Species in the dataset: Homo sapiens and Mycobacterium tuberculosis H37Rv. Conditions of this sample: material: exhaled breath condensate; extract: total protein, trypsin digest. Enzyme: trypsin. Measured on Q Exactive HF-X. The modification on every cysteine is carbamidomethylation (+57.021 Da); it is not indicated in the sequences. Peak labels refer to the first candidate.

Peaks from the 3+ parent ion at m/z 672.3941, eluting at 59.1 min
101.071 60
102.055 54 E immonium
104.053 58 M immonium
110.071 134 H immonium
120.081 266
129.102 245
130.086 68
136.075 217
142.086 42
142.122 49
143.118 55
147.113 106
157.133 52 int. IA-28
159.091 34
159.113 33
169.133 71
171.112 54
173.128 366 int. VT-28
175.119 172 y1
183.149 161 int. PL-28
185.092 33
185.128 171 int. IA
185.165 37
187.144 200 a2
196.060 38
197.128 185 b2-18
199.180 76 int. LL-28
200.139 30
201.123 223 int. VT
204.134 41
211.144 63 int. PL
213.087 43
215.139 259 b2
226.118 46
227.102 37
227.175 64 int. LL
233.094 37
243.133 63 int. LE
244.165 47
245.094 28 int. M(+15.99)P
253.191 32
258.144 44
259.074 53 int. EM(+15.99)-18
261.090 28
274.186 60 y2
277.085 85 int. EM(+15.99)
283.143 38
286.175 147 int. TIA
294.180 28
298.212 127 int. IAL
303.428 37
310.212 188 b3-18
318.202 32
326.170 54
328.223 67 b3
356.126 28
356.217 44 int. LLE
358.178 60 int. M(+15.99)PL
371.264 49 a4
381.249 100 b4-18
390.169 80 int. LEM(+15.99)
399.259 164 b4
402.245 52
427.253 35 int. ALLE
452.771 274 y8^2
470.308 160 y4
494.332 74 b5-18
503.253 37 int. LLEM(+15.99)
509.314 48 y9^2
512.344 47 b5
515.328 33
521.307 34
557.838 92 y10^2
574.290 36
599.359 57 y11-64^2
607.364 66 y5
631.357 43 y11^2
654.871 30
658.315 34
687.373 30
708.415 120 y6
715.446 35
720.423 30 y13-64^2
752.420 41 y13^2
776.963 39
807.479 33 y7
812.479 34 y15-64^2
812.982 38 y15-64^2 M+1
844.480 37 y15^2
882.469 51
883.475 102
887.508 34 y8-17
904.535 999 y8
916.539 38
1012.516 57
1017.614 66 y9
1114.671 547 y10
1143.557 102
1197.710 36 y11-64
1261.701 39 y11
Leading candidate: ITIALLEM(+15.99)PLPVTHPVVR (99%)
Molecular formula: C93H159N23O24S | Theoretical neutral mass: 2014.1649 Da | Precursor mass error: -2.2 ppm | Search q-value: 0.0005 | Protein's organism: Bos taurus | Observed mass: 2014.160 Da | Residues the ladder does not order: I1-T2, L6-E7, P15-V16